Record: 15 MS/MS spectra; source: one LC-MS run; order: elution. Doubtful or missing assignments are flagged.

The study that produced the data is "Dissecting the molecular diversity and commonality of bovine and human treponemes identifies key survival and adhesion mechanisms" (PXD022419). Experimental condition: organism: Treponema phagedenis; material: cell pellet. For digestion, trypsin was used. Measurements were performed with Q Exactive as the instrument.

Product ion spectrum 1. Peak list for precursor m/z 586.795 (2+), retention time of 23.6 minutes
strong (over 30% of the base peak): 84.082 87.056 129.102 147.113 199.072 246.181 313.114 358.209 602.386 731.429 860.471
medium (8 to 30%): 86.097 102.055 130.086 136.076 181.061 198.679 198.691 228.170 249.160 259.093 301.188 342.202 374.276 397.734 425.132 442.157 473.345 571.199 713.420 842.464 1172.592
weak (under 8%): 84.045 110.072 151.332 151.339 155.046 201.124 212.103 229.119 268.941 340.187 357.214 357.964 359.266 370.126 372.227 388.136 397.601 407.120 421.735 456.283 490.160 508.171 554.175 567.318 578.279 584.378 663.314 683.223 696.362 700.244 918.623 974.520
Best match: TN[Ammonia-loss]NEEEVKVK
Estimated probability: 75%
Alternatives: none in contention
Annotation: y1-H2O 129.102; b2 199.072; b3 313.114; y6 731.429; y1 147.113; immonium K-NH3 84.082; y7 860.471; y2 246.181; immonium N 87.056; y5 602.386; y7-H2O 842.464; b4 442.157; y1-NH3 130.086; y3 374.276; y2-H2O 228.170; y4 473.345; b2-H2O 181.061; b4-NH3 425.132; y6-H2O 713.420; internal-EE 259.093; immonium E 102.055; b5 571.199; b6-NH3 683.223; b5-NH3 554.175; internal-EVKV 456.283; y5-H2O 584.378; y8 974.520; internal-EV 229.119; internal-EEE 388.136; immonium E-H2O 84.045; internal-EV-CO 201.124; internal-EEE-H2O 370.126; b6 700.244; y7-H2O 2+ 421.735; y6-H2O 2+ 357.214; precursor-NH3 2+ 578.279

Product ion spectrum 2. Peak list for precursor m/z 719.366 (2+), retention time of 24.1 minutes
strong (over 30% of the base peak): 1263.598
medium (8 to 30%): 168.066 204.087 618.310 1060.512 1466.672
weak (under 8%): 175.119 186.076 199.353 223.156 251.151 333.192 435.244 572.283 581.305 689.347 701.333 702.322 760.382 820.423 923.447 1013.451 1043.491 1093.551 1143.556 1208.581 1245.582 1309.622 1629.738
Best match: KTN[Deamidated]GIYAAPASSEK
Estimated probability: 90%
Alternatives: none in contention
Annotation: y6 618.310; y9 923.447; y12 1208.581; y7 689.347; y11 1093.551; y8 760.382; y13 1309.622; b8 820.423

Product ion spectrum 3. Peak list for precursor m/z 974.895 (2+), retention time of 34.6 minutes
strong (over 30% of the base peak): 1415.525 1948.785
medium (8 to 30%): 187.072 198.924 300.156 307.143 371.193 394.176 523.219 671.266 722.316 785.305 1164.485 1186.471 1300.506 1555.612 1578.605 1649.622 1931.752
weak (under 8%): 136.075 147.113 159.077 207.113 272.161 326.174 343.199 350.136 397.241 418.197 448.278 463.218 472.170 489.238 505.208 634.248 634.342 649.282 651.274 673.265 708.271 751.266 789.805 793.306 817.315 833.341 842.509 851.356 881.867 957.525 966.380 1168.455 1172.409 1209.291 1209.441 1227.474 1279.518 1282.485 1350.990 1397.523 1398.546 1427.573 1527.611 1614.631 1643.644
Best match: GEIAYDNPSEEAQESC[Carbamidomethyl]K + a sodium ion in place of a proton (+21.982 Da) (site open)
Estimated probability: 90%
Alternatives: none in contention
Annotation: precursor 1948.785; y12 1415.525; y11 1300.506; y14 1649.622; b3 300.156; y10 1186.471; y3 394.176; y13 1578.605; y2 307.143; b14 1555.612; b2 187.072; b4 371.193; y6 722.316; y4 523.219; y1 147.113; y10-H2O 1168.455; y11-H2O 1282.485; immonium Y 136.075; y5 651.274; y13 2+ 789.805; y4-H2O 505.208; y7 851.356; y15 2+ 881.867; a3 272.161; y12-H2O 1397.523; b11 1227.474; y7-H2O 833.341; a2 159.077; a4 343.199; y12 2+ 708.271; precursor-NH3 2+ 966.380; y5-NH3 634.248; internal-AYD 350.136; b6 649.282; internal-IAYD 463.218

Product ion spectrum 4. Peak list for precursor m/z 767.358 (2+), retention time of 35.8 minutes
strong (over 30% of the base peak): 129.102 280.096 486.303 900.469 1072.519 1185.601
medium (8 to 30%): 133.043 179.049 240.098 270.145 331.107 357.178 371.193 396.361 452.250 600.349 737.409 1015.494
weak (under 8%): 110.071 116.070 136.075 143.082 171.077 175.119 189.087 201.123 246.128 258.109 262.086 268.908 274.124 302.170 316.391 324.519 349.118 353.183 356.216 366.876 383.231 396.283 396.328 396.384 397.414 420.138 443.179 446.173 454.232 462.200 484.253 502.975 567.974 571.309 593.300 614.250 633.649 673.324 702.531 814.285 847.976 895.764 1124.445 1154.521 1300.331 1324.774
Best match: STC[Carbamidomethyl]IGDYHNPITR
Estimated probability: 99%
Alternatives: none in contention
Annotation: y9 1072.519; y7 900.469; y4 486.303; y10 1185.601; immonium C(cam) 133.043; y6 737.409; y5 600.349; b3-H2O 331.107; y8 1015.494; internal-C[Carbamidomethyl]I-CO 246.128; b3 349.118; b2 189.087; b4 462.200; immonium H 110.071; internal-TC[Carbamidomethyl] 262.086; internal-C[Carbamidomethyl]IGD 446.173; y11 2+ 673.324; b2-H2O 171.077; y10 2+ 593.300; y1 175.119; immonium Y 136.075; internal-C[Carbamidomethyl]I 274.124

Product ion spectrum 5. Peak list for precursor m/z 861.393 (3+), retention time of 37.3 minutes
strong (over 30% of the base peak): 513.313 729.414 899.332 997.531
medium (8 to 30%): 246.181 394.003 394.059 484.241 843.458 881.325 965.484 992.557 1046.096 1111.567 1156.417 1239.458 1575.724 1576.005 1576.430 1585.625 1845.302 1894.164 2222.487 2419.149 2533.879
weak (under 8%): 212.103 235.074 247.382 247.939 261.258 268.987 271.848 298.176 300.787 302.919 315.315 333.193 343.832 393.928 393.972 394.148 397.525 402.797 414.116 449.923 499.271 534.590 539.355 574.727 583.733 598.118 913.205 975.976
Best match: MSENAH[Carbamidomethyl]GDPC[Carbamidomethyl]TLTNPGNPTVADVK
Estimated probability: 25%
Alternatives: [Carbamidomethyl]-MSENAHGDPC[Carbamidomethyl]TLTNPGNPTVADVK 10%
The doubt is over which residue is modified.
Annotation (best match): y10 997.531; b8 899.332; y7 729.414; b10 1156.417; b14 1585.625; b11-H2O 1239.458; y11 1111.567; y2 246.181; b8-H2O 881.325; internal-PTVAD 484.241; y8 843.458; y10 2+ 499.271; internal-NP 212.103; internal-PTV 298.176

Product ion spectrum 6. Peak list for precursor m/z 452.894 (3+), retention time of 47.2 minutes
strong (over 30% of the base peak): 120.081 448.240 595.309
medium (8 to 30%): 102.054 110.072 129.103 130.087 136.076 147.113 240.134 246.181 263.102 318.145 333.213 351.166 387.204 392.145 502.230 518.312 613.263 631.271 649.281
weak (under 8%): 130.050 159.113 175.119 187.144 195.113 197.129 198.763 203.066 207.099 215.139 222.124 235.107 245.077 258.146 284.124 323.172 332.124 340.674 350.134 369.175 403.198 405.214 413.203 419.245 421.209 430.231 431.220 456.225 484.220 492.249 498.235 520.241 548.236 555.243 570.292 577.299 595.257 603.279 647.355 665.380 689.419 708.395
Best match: EKFDEIFN[Deamidated]SVK
Estimated probability: 99%
Alternatives: none in contention
Annotation: immonium F 120.081; y5 595.309; y4 448.240; y1-H2O 129.103; y1 147.113; y3 333.213; b4-H2O 502.230; b2-H2O 240.134; y2 246.181; y1-NH3 130.087; b5-H2O 631.271; internal-FD 263.102; b5 649.281; a1 102.054; internal-FDE 392.145; b3-H2O 387.204; internal-FN[Deamidated]S-H2O 332.124; y5-H2O 577.299; b2 258.146; b4 520.241; internal-FD-CO 235.107; internal-FN[Deamidated]S 350.134; y4-H2O 430.231; b3 405.214; a4 492.249; y6 708.395; internal-N[Deamidated]S 203.066; internal-DE 245.077

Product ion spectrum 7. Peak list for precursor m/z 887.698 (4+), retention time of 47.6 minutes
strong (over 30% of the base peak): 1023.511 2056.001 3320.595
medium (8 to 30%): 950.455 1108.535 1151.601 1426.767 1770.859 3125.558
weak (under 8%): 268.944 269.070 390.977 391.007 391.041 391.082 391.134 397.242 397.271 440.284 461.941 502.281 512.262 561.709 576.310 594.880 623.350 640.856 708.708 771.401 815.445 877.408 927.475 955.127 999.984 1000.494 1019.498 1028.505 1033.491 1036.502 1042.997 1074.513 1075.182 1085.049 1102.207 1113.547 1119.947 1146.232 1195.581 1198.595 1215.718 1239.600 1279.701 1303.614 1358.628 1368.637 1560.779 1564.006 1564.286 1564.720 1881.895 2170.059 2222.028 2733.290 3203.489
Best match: IIVNSGTKEESYGLGVENDDFKKPSSESFITR as its M+1 isotope
Estimated probability: 90%
Alternatives: none in contention
Annotation: y9 1023.511; y18 2056.001; y30 3320.595; y10 1151.601; y16 2+ 950.455; y12 1426.767; y15 1770.859; y20 2+ 1113.547; y29 3+ 1074.513; y5 623.350; y16-H2O 1881.895; y29-H2O 3203.489; y17 2+ M+1 1000.494; y13 2+ 771.401; y18 2+ 1028.505; y10 2+ 576.310; y11 1279.701; y18-H2O 2+ 1019.498; y19 2+ 1085.049; y15-NH3 2+ 877.408; y24-H2O 2+ 1358.628; y17 2+ 999.984; b22 2+ 1198.595; y28 3+ 1036.502; b4 440.284; y9 2+ 512.262

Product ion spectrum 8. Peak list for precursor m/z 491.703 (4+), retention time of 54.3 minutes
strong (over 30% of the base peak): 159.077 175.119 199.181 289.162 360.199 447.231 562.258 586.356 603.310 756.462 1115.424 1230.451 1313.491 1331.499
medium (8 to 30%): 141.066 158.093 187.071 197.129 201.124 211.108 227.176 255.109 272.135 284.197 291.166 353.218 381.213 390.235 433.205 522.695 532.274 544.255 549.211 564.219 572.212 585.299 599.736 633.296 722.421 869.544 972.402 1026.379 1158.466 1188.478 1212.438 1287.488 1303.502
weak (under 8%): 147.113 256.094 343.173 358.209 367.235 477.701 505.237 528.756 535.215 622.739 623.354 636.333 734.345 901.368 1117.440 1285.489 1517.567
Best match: DATDESIMTLDTADSANR with a calcium ion in place of two protons (+37.947 Da) (unlocalised)
Estimated probability: 90%
Alternatives: none in contention
Annotation: y4 447.231; y5 562.258; b11 1230.451; y3 360.199; y2 289.162; b12 1331.499; a2 159.077; b10 1115.424; y1 175.119; b12-H2O 1313.491; a12 1303.502; y2-NH3 272.135; b11-H2O 1212.438; b2 187.071; internal-SI 201.124; y1-NH3 158.093; y6 633.296; b14 1517.567; y7 734.345; y3-NH3 343.173

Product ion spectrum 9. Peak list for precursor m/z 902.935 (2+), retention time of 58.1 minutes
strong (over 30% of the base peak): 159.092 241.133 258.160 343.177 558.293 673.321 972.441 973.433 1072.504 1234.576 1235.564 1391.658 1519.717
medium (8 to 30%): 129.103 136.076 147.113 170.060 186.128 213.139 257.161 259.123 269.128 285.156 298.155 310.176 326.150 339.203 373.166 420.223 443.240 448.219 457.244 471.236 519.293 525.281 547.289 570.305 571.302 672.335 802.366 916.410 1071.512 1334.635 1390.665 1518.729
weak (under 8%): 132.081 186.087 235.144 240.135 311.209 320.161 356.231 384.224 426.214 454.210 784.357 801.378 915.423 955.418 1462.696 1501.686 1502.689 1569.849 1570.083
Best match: WVGAGVYVGNEN[Deamidated]TFYK
Estimated probability: 80%
Alternatives: WVGAGVYVGN[Deamidated]ENTFYK 15%
The doubt is over which residue is modified.
Annotation (best match): a2 258.160; y10 1235.564; y8 973.433; y14 1519.717; y4 558.293; y9 1072.504; immonium W 159.092; y12 1391.658; b3 343.177; y5 673.321; y3 457.244; y2 310.176; internal-VGAG 285.156; y1-H2O 129.103; immonium Y 136.076; a5 443.240; y7 916.410; y11 1334.635; b5 471.236; b6 570.305; y6 802.366; y1 147.113; internal-GAG 186.087; y15-NH3 2+ 801.378; y6-H2O 784.357; internal-GVY 320.161; y14-NH3 1502.689; y14-H2O 1501.686; y8-H2O 955.418; y13 1462.696

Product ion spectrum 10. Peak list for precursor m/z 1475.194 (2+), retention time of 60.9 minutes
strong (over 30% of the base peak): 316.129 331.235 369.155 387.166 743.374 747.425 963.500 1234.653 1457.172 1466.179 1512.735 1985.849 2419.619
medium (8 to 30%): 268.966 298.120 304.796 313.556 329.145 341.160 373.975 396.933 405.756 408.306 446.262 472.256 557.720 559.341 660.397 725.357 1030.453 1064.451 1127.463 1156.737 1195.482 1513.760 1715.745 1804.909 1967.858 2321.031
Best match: EWAIKDGDDDKYYDSALSESTLDALK as its M+1 isotope
Estimated probability: 99%
Alternatives: none in contention
Annotation: y12 1234.653; b3 387.166; y3 331.235; y9 963.500; b3-H2O 369.155; b2 316.129; b6 743.374; precursor-NH3 2+ 1466.179; y7 747.425; y14 1512.735; b2-H2O 298.120; y5 559.341; b10-H2O 1127.463; b6-H2O 725.357; y4 446.262; b17-H2O 1967.858; y21 2321.031; y6 660.397; b9 1030.453

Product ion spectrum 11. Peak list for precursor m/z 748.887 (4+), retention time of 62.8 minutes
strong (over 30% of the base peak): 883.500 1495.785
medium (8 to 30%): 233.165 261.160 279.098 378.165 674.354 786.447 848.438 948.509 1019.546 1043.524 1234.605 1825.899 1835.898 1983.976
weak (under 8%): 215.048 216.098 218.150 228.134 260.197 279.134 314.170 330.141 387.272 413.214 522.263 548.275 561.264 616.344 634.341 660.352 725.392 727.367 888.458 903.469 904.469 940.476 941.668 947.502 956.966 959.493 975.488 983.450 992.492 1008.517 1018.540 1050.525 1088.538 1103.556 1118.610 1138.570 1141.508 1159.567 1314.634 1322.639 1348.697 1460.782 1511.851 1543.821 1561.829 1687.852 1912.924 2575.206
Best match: IFFNPNHVHAGIITC[Carbamidomethyl]GGLC[Carbamidomethyl]PGLNDVIR as its M+1 isotope
Estimated probability: 90%
Alternatives: none in contention
Annotation: y8 883.500; b17 1835.898; y7 786.447; b11 1234.605; a2 233.165; b2 261.160; y9 1043.524; b12 2+ 674.354; y5 616.344; b14-H2O 1543.821; b10-H2O 1159.567; y3 387.272; internal-LN 228.134; b4 522.263; b13 1460.782; b14 1561.829; b9-H2O 1088.538

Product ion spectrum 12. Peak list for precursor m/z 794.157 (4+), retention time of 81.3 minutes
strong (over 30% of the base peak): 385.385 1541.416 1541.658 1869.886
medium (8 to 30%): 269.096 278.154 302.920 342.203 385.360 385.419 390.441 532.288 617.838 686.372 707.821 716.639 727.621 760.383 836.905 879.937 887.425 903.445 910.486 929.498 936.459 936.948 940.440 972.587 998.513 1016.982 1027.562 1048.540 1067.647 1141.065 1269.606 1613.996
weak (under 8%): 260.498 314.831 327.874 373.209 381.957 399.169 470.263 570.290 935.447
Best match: DLLLKEESVLYPTSLAMISEKEFEEMK as its M+1 isotope
Estimated probability: 90%
Alternatives: none in contention
Annotation: y16 1869.886; y7 940.440; b9 1027.562; y10 1269.606; y17 2+ 1016.982; b8-H2O 910.486; b3 342.203; y2 278.154; y16 2+ 935.447

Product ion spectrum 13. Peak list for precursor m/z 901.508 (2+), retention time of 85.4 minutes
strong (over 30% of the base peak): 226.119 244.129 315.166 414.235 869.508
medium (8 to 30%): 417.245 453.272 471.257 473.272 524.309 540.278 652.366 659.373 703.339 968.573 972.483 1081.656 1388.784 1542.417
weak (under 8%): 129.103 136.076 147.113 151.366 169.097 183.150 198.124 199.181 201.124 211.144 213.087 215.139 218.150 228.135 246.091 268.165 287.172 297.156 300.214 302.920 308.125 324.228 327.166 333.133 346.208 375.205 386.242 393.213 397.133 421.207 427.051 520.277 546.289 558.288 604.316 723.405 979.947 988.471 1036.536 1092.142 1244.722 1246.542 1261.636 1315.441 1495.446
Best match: [Carbamyl]-TVAVGSYLVPILEAQAK
Estimated probability: 90%
Alternatives: none in contention
Annotation: b3 315.166; y8 869.508; b2 244.129; b2-H2O 226.119; b4 414.235; y9 968.573; internal-YLVP 473.272; y10 1081.656; y13 1388.784; y4 417.245; b5 471.257; y6 659.373; b6-H2O 540.278; internal-PILEAQ 652.366; internal-PILE 453.272; b7-H2O 703.339; internal-PILEA 524.309; y5 546.289; internal-PIL 324.228; b6 558.288; y11 1244.722; b3-H2O 297.156; internal-PI 211.144; y1-H2O 129.103; immonium Y 136.076; internal-PI-CO 183.150; y3 346.208; internal-GSYL 421.207; y1 147.113; y2-NH3 201.124; internal-AVG 228.135; internal-GSY 308.125; y2 218.150; a3 287.172; a4 386.242

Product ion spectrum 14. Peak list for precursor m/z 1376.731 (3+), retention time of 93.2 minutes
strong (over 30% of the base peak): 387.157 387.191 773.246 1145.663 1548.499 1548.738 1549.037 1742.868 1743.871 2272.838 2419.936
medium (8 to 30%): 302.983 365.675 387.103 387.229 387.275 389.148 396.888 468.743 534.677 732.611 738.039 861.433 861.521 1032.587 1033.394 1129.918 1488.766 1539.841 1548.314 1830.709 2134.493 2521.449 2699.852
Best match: VVVLHEALGNLPNMQEVLSLNIPVIEDISQSAGAELGEK as its M+2 isotope
Estimated probability: 25%
Alternatives: VVVLHEALGNLPN[Deamidated]MQEVLSLNIPVIEDISQSAGAELGEK as its M+1 isotope 20%; VVVLHEALGNLPNMQEVLSLN[Deamidated]IPVIEDISQSAGAELGEK as its M+1 isotope 5%; VVVLHEALGNLPNMQEVLSLNIPVIEDISQ[Deamidated]SAGAELGEK as its M+1 isotope 5%
A deamidated peptide is hard to tell from a heavier isotope of the unmodified one.
Annotation (best match): b11 1145.663; y17 M+1 1743.871; y17 1742.868; y9 861.433; b8 861.521; b10 1032.587

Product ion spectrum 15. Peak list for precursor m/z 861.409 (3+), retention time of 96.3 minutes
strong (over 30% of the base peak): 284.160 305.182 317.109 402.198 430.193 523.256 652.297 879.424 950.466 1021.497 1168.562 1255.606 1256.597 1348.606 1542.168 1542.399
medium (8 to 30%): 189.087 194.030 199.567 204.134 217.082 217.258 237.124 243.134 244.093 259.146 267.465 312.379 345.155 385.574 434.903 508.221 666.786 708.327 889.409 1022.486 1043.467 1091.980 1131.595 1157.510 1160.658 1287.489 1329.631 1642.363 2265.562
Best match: STLENFLSENVASFAANLESMTGK and a sodium ion in place of a proton (+21.982 Da), position not fixed by the fragments
Estimated probability: 90%
Alternatives: none in contention
Annotation: y5 523.256; y9 950.466; y3 305.182; y6 652.297; y8 879.424; y11 1168.562; y10 1021.497; y12 1255.606; b3-H2O 284.160; b2 189.087; b10 1157.510; y2 204.134; b9 1043.467; y17 2+ 889.409; internal-LE 243.134; internal-EN 244.093; internal-ES 217.082